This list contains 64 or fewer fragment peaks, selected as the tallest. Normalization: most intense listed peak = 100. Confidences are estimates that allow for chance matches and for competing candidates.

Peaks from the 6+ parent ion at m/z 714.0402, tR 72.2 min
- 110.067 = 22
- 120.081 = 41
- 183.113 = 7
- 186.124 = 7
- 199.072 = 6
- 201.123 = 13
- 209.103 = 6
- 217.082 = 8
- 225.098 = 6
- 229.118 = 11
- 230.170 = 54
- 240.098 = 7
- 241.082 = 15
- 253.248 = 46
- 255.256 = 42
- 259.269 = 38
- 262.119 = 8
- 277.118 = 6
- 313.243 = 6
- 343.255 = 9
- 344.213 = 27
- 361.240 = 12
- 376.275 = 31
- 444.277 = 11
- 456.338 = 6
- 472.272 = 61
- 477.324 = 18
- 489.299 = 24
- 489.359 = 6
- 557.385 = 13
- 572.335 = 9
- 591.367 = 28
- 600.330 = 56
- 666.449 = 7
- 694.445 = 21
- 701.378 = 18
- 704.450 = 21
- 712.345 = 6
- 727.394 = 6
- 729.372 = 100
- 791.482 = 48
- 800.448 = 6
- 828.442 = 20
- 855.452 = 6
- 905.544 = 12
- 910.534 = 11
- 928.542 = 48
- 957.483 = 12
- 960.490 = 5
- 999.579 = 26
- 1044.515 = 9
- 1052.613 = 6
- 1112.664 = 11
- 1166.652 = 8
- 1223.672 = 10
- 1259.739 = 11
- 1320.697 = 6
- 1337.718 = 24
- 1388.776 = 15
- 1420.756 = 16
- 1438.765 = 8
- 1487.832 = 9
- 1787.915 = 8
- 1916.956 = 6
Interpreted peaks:
- immonium F, 120.081
- int LS-H2O, 183.113
- int ES-H2O, 199.072
- int LS, 201.123
- int AH, 209.103
- int ES, 217.082
- int HS, 225.098
- int EV, 229.118
- cleaved tag, 230.170
- int FN, 262.119
- int EF, 277.118
- b2, 344.213
- y1, 376.275
- a3, 444.277
- b3, 472.272
- y2, 477.324
- a4, 572.335
- y3, 591.367
- b4, 600.330
- a5, 701.378
- y4, 704.450
- b5-NH3, 712.345
- b5, 729.372
- y5, 791.482
- a6, 800.448
- b6, 828.442
- y6-H2O, 910.534
- y6, 928.542
- b7, 957.483
- y7, 999.579
- b8, 1044.515
- y8, 1112.664
- y9, 1259.739
- y10, 1388.776
- y11, 1487.832
- b12, 1787.915
- b13, 1916.956
Best candidate: [TMT6plex]-GGQQEVESEEQK[TMT6plex]EGNSVLSGFNVEFLAHSLNTK[TMT6plex] (prob. 99%)
Mods: a TMT 6/10/11-plex tag on the N-terminus, a TMT 6/10/11-plex tag on K12 and a TMT 6/10/11-plex tag on K33 | Molecular formula: C177[13C]12H299N46[15N]3O63 | Theoretical neutral mass: 4278.2013 Da | Matched intensity: 67% | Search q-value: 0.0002 | Observed mass: 4278.198 Da | Residues whose order the peaks leave open: G1-G2, E9-K12, G14-N22

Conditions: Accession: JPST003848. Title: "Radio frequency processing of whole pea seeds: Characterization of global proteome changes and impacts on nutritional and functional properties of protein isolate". Taxonomy: Lathyrus oleraceus subsp. oleraceus. Recorded for this sample: material: seed protein isolate. Protease: trypsin. Acquired on Q Exactive.